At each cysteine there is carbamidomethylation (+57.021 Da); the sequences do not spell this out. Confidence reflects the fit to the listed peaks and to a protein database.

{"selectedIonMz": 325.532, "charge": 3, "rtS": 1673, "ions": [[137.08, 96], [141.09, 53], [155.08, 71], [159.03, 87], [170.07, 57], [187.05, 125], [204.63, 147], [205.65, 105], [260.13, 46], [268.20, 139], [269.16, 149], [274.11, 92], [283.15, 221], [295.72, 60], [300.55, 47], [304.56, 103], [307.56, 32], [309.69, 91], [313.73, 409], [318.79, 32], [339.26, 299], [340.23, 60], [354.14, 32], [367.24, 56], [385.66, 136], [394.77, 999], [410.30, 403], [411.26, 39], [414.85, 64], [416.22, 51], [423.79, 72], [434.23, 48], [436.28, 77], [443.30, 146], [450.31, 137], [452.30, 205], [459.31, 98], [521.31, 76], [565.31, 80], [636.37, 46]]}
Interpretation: GEK[+8.0142]LEAAIK[+8.0142]
P(correct): 0.99
Other possibilities: none found
Modified residues: a heavy SILAC label on K3 and a heavy SILAC label on K9 | Chemical formula: C30[13C]12H75N7[15N]4O14 | Monoisotopic mass: 973.5779 Da | Share of listed intensity explained: 61% | Bonds covered: 7 of 8 | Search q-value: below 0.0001 | Organism: Staphylococcus aureus | Neutral mass: 973.574 Da
Fragment assignments:
137.08: y1-H2O
155.08: y1
159.03: a2
187.05: b2
268.20: y2
274.11: b5-H2O 2+
283.15: b5 2+
309.69: b6-H2O 2+
339.26: y3
354.14: b7 2+
394.77: y7 2+
410.30: y4
411.26: y4 isotope
436.28: b4
450.31: y8-H2O 2+
459.31: y8 2+
521.31: y5-H2O
565.31: b5
636.37: b6

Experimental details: The biological material was derived from Staphylococcus aureus subsp. aureus str. Newman. The protease used was trypsin. Ion dissociation was performed by CID. Fragment tolerance: 0.5 m/z.